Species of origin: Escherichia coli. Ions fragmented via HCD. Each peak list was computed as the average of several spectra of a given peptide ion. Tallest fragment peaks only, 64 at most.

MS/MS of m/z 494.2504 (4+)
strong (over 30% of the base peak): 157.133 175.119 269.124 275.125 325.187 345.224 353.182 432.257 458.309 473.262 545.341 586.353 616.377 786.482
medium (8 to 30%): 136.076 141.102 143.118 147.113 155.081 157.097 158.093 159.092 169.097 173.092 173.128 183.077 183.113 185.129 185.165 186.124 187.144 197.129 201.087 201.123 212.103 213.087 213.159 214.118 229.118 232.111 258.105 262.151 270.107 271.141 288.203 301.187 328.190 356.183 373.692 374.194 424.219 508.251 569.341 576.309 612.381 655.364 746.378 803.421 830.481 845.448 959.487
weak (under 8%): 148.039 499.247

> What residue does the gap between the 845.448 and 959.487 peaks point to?
The residue matching the gap of 114.039 is asparagine (N), residue mass 114.043.

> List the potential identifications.
HHVVLC[Carbamidomethyl]VNPDGC[Carbamidomethyl]QLGLR
Estimated probability: 99%

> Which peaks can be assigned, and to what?
mz,ion
158.093,y1-17
175.119,y1
270.107,internal-PDG
275.125,b2
288.203,y2
345.224,y3
356.183,b3-18
373.692,b6(2+)
374.194,b3
458.309,y4
473.262,b4
499.247,y9-18(2+)
508.251,y9(2+)
569.341,y5-17
746.378,b6
803.421,y7
845.448,b7
959.487,b8

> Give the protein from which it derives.
Murein peptide amidase A (mpaA, P0ACV6), residues 73 to 89.